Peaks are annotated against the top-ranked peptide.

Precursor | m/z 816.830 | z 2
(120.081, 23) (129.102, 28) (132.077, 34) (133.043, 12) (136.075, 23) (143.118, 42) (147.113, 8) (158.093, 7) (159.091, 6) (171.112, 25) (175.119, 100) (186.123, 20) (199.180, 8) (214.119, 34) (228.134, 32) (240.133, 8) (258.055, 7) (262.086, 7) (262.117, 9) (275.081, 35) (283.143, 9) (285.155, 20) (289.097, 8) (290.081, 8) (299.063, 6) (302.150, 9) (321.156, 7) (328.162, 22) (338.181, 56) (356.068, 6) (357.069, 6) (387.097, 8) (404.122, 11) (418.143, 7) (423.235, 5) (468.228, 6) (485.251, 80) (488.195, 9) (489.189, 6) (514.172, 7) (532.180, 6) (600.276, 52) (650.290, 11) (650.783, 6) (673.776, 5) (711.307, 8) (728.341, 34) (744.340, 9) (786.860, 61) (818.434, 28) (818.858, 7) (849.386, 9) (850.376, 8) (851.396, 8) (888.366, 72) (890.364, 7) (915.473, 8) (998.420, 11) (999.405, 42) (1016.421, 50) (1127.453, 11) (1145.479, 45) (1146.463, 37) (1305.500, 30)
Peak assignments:
  175.12 y1 +R
  338.18 y2 +Y
  485.25 y3 +F
  600.28 y4 +D
  728.34 y5 +Q
  888.37 y6 +C[+57.0215]
  1016.42 y7 +Q
  1145.48 y8 +E
  1305.50 y9 +C[+57.0215]
  214.12 b2 +[+43.0058]-GL
  328.16 b3 +N
  488.20 b4 +C[+57.0215]
  158.09 y1-NH3
  321.16 y2-NH3
  468.23 y3-NH3
  711.31 y5-NH3
  998.42 y7-H2O
  999.41 y7-NH3
  1127.45 y8-H2O
  186.12 a2
  228.13 internal LN
  262.09 internal C[+57.0215]E-CO
  275.08 internal NC[+57.0215]
  289.10 internal QC[+57.0215]
  290.08 internal C[+57.0215]E
  404.12 internal NC[+57.0215]E
  418.14 internal C[+57.0215]EQ
  532.18 internal NC[+57.0215]EQ
  120.08 imm F
  133.04 imm C(cam)
  136.08 imm Y
Top hit: [+43.0058]-GLNC[+57.0215]EQC[+57.0215]QDFYR (very high, 99%)
Modified residues: carbamylation on the N-terminus, carbamidomethylation on C4 and carbamidomethylation on C7
Calculated monoisotopic mass: 1631.6457 Da
Share of listed intensity explained: 65%
Cleavages seen: 10 of 11
Stretches of unproven order: G1-L2

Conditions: The origin of the sample is Homo sapiens. Sample conditions: material: lung tissue; clinical group: adjacent non-tumor lung; method: label-free LC-MS/MS, Q Exactive, basic reversed-phase fractionation; fraction: bRPLC fraction 03. The digesting enzyme was trypsin. The fragmentation method was HCD.